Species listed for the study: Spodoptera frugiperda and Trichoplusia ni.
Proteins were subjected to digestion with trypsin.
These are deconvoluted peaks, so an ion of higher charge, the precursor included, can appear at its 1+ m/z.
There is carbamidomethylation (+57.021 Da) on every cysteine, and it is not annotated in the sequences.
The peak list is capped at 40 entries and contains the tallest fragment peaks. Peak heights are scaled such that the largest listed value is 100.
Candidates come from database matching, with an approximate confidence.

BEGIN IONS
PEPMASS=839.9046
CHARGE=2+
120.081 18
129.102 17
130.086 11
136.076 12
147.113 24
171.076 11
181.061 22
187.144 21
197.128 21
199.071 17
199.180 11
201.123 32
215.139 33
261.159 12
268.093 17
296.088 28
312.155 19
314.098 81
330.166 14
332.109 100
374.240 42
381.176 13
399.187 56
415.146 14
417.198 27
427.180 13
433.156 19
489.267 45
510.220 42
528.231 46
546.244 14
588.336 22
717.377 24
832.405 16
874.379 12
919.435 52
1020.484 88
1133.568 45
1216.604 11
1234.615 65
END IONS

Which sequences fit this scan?
ESDITLTSDEVDNIK, probability 99%

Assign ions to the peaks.
129.102 = y1-H2O; 130.086 = y1-NH3; 147.113 = y1; 187.144 = int IT-CO; 197.128 = int IT-H2O; 199.071 = b2-H2O; 215.139 = int IT; 312.155 = int DIT-H2O; 314.098 = b3-H2O; 330.166 = int DIT; 332.109 = b3; 374.240 = y3; 417.198 = int SDIT; 427.180 = b4-H2O; 433.156 = int TSDE; 489.267 = y4; 528.231 = b5-H2O; 546.244 = b5; 588.336 = y5; 717.377 = y6; 832.405 = y7; 919.435 = y8; 1020.484 = y9; 1133.568 = y10; 1216.604 = y11-H2O; 1234.615 = y11

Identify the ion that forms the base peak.
The ion at m/z 332.109 is b3, corresponding to the first 3 residues (ESD), charge 1+.

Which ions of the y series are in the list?
y1, y3, y4, y5, y6, y7, y8, y9, y10 and y11.

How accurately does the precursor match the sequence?
Calculation gives m/z 839.9045, hence an error of +0.1 ppm.

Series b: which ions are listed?
b3 and b5.